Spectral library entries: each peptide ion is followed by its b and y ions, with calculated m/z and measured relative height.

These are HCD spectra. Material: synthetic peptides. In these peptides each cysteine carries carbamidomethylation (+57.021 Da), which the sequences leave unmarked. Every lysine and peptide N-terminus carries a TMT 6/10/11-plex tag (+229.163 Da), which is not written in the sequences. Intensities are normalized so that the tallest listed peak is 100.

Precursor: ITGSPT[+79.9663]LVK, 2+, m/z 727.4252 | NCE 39
376.276|100 y1
343.254|65 b1
588.355|50 b4
475.344|28 y2
501.323|26 b3
444.302|22 b2
588.428|17 y3
685.408|3 b5

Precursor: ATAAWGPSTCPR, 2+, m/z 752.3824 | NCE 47
544.329|100 b4
473.292|97 b3
301.207|77 b1
402.255|70 b2
272.172|49 y2
175.119|45 y1
787.430|36 b6
730.409|18 b5
432.202|16 y3
774.356|16 y7
717.335|9 y6
533.250|7 y4
960.436|5 y8
1102.510|5 y10
1031.473|4 y9
1203.557|4 y11
620.282|3 y5

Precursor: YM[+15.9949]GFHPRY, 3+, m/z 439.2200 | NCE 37
435.235|100 y3
393.234|32 b1
572.294|23 y4
597.290|20 b3
540.269|10 b2
286.651|9 y4++
744.359|8 b4
338.182|6 y2
776.384|6 y6
182.081|3 y1
719.362|3 y5
218.121|2 y3++
388.696|1 y6++

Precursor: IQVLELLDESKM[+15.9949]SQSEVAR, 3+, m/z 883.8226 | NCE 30
748.882|100 y11++
1153.703|87 b8
343.254|67 b1
175.119|53 y1
812.508|47 b5
1154.107|47 y18++
1238.174|33 b18++
345.224|27 y3
471.313|27 b2
570.381|27 b3
684.361|27 y10++
925.592|27 b6
1153.122|27 b16++
683.465|20 b4
1040.543|20 y16++
1090.078|20 y17++
689.358|13 y6
776.390|13 y7
806.396|13 y12++
937.539|13 b12++
1038.676|13 b7
1202.656|13 b17++
1282.746|13 b9
246.156|7 y2
923.425|7 y8
984.001|7 y15++
1045.084|7 b14++
1088.600|7 b15++
1369.778|7 b10

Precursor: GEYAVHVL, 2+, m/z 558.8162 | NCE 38
749.403|100 b5
650.335|84 b4
443.735|33 b6++
579.298|20 b3
368.229|11 y3
416.234|11 b2
231.170|7 y2
287.192|2 b1
493.269|2 b7++
886.462|2 b6

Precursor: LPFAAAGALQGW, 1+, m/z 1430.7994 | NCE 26
1041.629|100 b9
1088.552|97 y11
928.545|95 b8
1169.688|92 b10
800.487|91 b6
729.450|83 b5
343.254|60 b1
658.413|56 b4
857.508|38 b7
1226.709|34 b11
587.375|29 b3
702.357|10 y7
773.394|8 y8
631.320|6 y6
390.177|5 y3
440.307|5 b2
844.431|5 y9
503.261|3 y4
574.298|1 y5

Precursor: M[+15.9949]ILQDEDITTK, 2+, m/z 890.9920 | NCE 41
376.276|100 y1
578.371|82 y3
477.323|78 y2
691.455|72 y4
377.206|61 b1
935.525|26 y6
806.482|21 y5
490.290|19 b2
1050.552|17 y7
1178.610|10 y8
1291.694|9 y9
603.374|8 b3
1404.778|4 y10
1090.529|3 b7
731.432|2 b4
846.459|2 b5

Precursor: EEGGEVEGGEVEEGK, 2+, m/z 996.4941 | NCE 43
359.213|100 b1
433.297|85 y2
731.341|83 b5
488.255|54 b2
376.276|38 y1
562.340|33 y3
602.298|31 b4
830.409|23 b6
545.277|22 b3
691.382|21 y4
959.452|20 b7
1202.537|14 b10
790.451|13 y5
1033.536|13 y8
1016.473|9 b8
1073.495|9 b9
1162.579|6 y9
976.515|5 y7
919.493|4 y6
1261.647|3 y10
1301.606|3 b11
1430.648|2 b12

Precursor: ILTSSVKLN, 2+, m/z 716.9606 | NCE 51
343.254|100 b1
456.338|44 b2
557.386|27 b3
644.418|22 b4
731.450|20 b5
603.403|7 y3
830.518|5 b6
133.061|2 y1

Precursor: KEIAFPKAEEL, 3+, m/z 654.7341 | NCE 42
358.739|100 b2++
450.800|66 b4++
415.281|54 b3++
524.334|37 b5++
915.535|35 y6
900.592|17 b4
716.471|14 b2
1047.660|13 b5
829.555|10 b3
294.218|9 b1++
587.428|7 b1
1062.603|7 y7
818.482|6 y5
132.102|4 y1
572.860|4 b6++
1133.640|4 y8
458.271|2 y6++
751.489|2 b7++
1246.724|2 y9
787.008|1 b8++
1375.767|1 y10

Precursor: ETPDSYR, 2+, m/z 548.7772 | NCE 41
425.214|100 y3
175.119|88 y1
672.340|71 b4
460.260|45 b2
359.213|38 b1
759.372|21 b5
637.294|17 y5
738.342|16 y6
922.436|8 b6
338.182|5 y2
540.241|4 y4

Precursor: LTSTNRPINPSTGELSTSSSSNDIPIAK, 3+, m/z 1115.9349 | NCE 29
657.450|100 y4
1288.635|31 b23++
376.276|23 y1
447.313|23 y2
770.534|23 y5
343.254|15 b1
849.455|8 b14++
905.997|8 b15++
1226.705|8 b9
1345.177|8 b24++